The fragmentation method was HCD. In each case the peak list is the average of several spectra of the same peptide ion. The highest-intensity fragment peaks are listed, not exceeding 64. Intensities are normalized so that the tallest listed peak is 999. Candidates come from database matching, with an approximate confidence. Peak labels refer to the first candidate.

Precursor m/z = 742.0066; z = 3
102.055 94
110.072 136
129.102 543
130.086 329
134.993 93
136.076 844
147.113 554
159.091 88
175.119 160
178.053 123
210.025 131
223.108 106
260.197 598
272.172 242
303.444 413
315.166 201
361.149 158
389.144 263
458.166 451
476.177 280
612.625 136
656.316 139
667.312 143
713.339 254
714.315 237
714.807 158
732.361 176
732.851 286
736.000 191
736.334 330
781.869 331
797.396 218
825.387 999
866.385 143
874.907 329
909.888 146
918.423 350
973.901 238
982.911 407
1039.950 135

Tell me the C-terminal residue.
That is lysine (K).

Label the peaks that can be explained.
102.055	immonium E
110.072	immonium H
129.102	y(1)-18
130.086	y(1)-17
136.076	immonium Y
147.113	y(1)
159.091	immonium W
260.197	y(2)
361.149	a(3)
389.144	b(3)
458.166	b(4)-18
476.177	b(4)
612.625	y(16)^3
656.316	y(11)^2
713.339	y(12)^2
714.315	b(12)^2
714.807	b(12)^2 iso1
736.000	p-18^3
736.334	p-17^3
781.869	y(13)^2
797.396	y(7)
825.387	y(14)^2
909.888	b(16)-17^2
973.901	b(17)-18^2
982.911	b(17)^2

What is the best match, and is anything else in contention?
Q[-17.0265]NYSVSHNGRWDYGTSELK
Estimated confidence: 99%